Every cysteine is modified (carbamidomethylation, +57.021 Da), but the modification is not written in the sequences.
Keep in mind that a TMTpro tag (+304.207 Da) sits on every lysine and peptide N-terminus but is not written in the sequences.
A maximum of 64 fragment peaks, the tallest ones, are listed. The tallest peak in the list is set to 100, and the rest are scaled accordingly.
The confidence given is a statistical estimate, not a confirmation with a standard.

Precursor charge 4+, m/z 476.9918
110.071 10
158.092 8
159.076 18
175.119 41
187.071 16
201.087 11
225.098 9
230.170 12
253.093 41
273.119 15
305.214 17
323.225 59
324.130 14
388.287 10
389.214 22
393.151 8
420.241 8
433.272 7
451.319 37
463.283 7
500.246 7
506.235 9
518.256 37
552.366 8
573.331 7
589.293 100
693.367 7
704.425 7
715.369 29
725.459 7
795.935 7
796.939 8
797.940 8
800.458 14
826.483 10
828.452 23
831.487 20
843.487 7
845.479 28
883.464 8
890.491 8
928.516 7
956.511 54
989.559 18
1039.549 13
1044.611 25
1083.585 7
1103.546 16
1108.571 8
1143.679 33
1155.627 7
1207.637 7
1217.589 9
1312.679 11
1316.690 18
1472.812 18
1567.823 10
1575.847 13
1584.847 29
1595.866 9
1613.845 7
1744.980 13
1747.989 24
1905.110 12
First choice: DHASIQM[+15.9949]NVAEVDR (confidence 99%)
Chemical formula: C72[13C]7H130N22[15N]2O28S
Theoretical neutral mass: 1903.9383 Da
Backbone bonds with an ion: 10 of 13
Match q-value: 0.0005
Neutral mass: 1903.938 Da
Order taken from the database: H2-S4, V12-D13
Annotated peaks: immonium H 110.071 | y1-NH3+ 158.092 | y1+ 175.119 | y2-NH3+ 273.119 | tag ion 305.214 | y3+ 389.214 | b1+ 420.241 | y4-H2O+ 500.246 | y4+ 518.256 | y5+ 589.293 | b4+ 715.369 | a5+ 800.458 | b5+ 828.452 | a6+ 928.516 | b6+ 956.511 | b7-CH4SO+ 1039.549 | b7+ 1103.546 | b8+ 1217.589

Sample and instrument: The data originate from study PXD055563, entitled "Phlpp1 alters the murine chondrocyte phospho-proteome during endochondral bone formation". Species of origin: Mus musculus. Sample conditions: material: chondrocytes; extract: total protein (unenriched); fraction: 02. The digestion used trypsin. Spectrometer: Orbitrap Fusion Lumos.